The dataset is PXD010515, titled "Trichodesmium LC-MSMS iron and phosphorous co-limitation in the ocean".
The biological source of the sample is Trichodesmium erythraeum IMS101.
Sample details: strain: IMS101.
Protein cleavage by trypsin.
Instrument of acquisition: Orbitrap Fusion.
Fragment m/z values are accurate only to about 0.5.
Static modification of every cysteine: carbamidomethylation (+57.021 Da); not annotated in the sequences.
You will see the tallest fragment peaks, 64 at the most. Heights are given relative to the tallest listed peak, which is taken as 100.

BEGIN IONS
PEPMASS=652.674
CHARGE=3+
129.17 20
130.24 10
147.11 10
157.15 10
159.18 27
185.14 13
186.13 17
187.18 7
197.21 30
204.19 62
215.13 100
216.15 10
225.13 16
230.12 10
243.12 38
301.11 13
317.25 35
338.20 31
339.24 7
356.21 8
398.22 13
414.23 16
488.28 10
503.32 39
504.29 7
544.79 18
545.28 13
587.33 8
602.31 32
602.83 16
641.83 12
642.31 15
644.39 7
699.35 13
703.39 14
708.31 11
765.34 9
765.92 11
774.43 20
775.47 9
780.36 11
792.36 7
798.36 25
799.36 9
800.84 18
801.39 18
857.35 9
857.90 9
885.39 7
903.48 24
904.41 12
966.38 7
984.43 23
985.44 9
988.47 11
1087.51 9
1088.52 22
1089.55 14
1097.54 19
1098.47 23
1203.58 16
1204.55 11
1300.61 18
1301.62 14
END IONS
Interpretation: ELLANDPN(+0.98)GKEATVWIGK
Confidence: 95%
Other contenders: nothing close
PTMs: deamidation on N8 | Chemical formula: C87H138N22O29 | Theoretical neutral mass: 1955.0000 Da | Share of listed intensity explained: 62% | Bonds covered: 15 of 17 | Species: Trichodesmium erythraeum | Observed mass: 1955.000 Da
Peak identities: 129.17 y1-H2O | 147.11 y1 | 186.13 y2-H2O | 204.19 y2 | 215.13 a2 | 225.13 b2-H2O | 243.12 b2 | 317.25 y3 | 338.20 b3-H2O | 356.21 b3 | 503.32 y4 | 504.29 y4 isotope | 544.79 y10 2+ | 602.31 y5 | 641.83 y12-H2O 2+ | 699.35 y13-H2O 2+ | 703.39 y6 | 708.31 y13 2+ | 765.34 y14 2+ | 774.43 y7 | 775.47 y7 isotope | 801.39 y15 2+ | 857.35 y16 2+ | 885.39 y8-H2O | 903.48 y8 | 904.41 y8 isotope | 1088.52 y10 | 1089.55 y10 isotope | 1203.58 y11 | 1204.55 y11 isotope | 1300.61 y12 | 1301.62 y12 isotope